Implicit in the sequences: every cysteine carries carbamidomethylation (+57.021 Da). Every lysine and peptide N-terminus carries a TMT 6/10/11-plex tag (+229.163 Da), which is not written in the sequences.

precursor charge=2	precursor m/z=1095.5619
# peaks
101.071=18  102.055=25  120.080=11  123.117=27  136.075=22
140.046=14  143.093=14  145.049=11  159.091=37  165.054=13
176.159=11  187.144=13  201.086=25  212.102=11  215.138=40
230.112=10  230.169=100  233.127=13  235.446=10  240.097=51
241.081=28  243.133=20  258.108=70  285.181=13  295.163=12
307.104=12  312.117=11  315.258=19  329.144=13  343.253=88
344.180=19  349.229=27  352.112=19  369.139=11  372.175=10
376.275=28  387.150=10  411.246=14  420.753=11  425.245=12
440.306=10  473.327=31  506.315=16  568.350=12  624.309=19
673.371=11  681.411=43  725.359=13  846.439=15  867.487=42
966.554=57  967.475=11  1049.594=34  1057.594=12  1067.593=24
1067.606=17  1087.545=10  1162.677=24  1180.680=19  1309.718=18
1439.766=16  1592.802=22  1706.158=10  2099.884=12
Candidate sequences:
1. LPPGSWVTLEEAEQEIY, 99%
Elemental formula: C98[13C]4H153N20[15N]O32
Calculated mass: 2189.1095 Da
Precursor mass error: -0.1 ppm
Share of listed intensity explained: 47%
Bonds covered: 9 of 16
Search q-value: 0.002
Precursor neutral mass: 2189.109 Da
Peak identities:
295.16,y(2)
343.25,b(1)
440.31,b(2)
681.41,b(5)
867.49,b(6)
966.55,b(7)
1067.61,b(8)
1180.68,b(9)
1309.72,b(10)
1049.59,b(8)-H2O
1162.68,b(9)-H2O
315.26,a(1)
329.14,internal AEQ
344.18,internal TLE
369.14,internal EQE-H2O
372.18,internal LEE
387.15,internal EQE
624.31,internal PPGSWV
101.07,imm. Q
102.06,imm. E
136.08,imm. Y
159.09,imm. W
230.17,intact tag

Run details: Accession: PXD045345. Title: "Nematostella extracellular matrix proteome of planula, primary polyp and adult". The material is from Nematostella vectensis. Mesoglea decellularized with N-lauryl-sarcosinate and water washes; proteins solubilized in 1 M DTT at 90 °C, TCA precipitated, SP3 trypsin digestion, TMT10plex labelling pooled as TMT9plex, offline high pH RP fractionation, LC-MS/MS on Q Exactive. Recorded for this sample: material: decellularized mesoglea (extracellular matrix). The peptides come from proteins digested with trypsin. Analysis was carried out on Q Exactive.